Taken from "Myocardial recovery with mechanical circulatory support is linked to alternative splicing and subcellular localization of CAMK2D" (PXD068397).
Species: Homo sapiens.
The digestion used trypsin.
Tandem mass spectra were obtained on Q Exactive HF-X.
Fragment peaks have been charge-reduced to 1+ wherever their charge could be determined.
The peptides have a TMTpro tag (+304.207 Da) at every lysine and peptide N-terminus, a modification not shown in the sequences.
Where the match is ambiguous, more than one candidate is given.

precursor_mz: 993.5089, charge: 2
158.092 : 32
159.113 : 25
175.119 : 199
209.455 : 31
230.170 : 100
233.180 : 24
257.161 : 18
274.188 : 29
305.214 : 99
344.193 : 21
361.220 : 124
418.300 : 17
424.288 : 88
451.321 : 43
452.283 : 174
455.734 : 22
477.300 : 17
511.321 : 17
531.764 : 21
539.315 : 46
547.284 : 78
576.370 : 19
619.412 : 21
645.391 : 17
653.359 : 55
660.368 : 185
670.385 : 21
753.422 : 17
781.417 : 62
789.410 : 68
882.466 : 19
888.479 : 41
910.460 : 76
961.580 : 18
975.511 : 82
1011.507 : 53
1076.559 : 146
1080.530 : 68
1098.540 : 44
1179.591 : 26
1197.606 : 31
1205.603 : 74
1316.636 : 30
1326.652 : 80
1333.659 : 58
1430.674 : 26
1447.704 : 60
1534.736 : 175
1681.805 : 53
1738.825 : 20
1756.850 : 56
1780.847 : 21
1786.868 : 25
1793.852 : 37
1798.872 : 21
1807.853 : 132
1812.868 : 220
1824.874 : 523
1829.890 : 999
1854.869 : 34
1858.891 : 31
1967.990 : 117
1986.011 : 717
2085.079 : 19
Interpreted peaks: precursor+ = 1986.011; y1+ = 175.119; y6+ = 660.368; y14+ = 1534.736; b1+ = 452.283; y10+ = 1076.559; y3+ = 361.220; tag ion = 305.214; a1+ = 424.288; y9+ = 975.511; b9+ = 1326.652; y5+ = 547.284; b5+ = 910.460; y11+ = 1205.603; b7-H2O+ = 1080.530; y7+ = 789.410; b4+ = 781.417; y13+ = 1447.704; y12+ = 1333.659; b3+ = 653.359; b6+ = 1011.507; b2+ = 539.315; b7+ = 1098.540; y8+ = 888.479; y1-NH3+ = 158.092; b8+ = 1197.606; y12-NH3+ = 1316.636; y2+ = 274.188; y13-NH3+ = 1430.674; b8-H2O+ = 1179.591; y3-NH3+ = 344.193; a5+ = 882.466; y2-NH3+ = 257.161; a4+ = 753.422; a2+ = 511.321
Putative peptide: FSNQETSVEIGESVR
ID confidence: near certain, 99%
Mods: only the fixed ones; Molecular formula: C78[13C]7H137N21[15N]2O31; Calculated monoisotopic mass: 1985.0026 Da; Error: +0.3 ppm; Explained intensity: 54%; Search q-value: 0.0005; Protein match: Ribose-phosphate pyrophosphokinase 2 (PRPS2, P11908); Protein positions: 35-49